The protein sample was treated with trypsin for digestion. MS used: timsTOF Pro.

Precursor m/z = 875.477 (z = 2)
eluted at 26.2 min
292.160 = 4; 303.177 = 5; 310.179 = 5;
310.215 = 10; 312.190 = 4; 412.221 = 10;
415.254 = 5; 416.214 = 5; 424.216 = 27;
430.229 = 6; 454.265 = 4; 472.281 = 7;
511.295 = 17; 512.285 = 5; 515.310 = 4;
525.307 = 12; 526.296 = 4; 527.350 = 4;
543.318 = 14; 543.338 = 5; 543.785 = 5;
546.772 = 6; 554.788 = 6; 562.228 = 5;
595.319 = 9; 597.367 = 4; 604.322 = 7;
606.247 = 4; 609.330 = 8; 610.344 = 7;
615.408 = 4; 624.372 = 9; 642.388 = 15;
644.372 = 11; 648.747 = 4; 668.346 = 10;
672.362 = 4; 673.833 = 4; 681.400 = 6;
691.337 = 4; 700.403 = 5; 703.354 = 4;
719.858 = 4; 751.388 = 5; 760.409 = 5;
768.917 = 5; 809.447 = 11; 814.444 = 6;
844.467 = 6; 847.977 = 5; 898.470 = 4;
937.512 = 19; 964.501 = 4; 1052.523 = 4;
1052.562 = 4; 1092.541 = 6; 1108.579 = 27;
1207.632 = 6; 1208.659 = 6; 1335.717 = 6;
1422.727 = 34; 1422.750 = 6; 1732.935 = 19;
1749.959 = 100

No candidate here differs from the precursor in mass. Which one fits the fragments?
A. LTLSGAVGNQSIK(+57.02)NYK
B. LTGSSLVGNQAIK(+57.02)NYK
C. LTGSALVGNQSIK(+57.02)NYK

Best fit: A

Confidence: 90%
Assignments: [(310.179, "y2"), (424.216, "y3"), (609.330, "y4"), (809.447, "y6"), (937.512, "y7"), (1108.579, "y9"), (554.788, "y9^2"), (1207.632, "y10"), (604.322, "y10^2"), (1335.717, "y12"), (668.346, "y12^2"), (1422.727, "y13"), (415.254, "b4"), (472.281, "b5"), (543.318, "b6"), (642.388, "b7"), (595.319, "y10-H2O^2"), (703.354, "y13-NH3^2"), (310.215, "b3-H2O"), (454.265, "b5-H2O"), (525.307, "b6-H2O"), (624.372, "b7-H2O"), (681.400, "b8-H2O"), (1422.750, "b14-H2O")]